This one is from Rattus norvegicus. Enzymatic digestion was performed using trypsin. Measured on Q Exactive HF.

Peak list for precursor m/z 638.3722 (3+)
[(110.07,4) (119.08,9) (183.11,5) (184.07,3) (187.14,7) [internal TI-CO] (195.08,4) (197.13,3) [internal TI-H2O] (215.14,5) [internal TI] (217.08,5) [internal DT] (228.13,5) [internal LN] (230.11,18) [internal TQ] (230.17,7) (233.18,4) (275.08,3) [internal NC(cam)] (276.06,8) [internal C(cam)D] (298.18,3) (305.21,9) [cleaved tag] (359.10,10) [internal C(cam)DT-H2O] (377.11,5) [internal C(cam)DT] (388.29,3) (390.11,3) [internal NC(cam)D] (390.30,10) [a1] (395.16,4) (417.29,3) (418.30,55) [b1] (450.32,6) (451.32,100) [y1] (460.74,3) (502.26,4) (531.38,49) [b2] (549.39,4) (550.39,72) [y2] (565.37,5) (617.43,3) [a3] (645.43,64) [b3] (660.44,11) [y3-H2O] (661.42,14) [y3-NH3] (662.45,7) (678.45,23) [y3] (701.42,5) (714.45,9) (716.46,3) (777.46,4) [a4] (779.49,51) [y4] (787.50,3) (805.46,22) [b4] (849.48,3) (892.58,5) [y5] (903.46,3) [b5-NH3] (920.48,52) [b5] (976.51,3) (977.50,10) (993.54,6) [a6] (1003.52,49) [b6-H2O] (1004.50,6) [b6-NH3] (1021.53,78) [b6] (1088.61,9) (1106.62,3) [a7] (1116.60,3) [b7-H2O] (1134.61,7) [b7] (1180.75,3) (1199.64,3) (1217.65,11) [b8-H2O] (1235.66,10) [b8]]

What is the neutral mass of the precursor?
1912.095 Da [(m/z − 1.00728) × 3].

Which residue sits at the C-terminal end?
K (lysine).

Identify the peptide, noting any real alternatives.
(tmtpro)-ILNC(cam)DTITQVK(tmtpro)
Match probability: 99%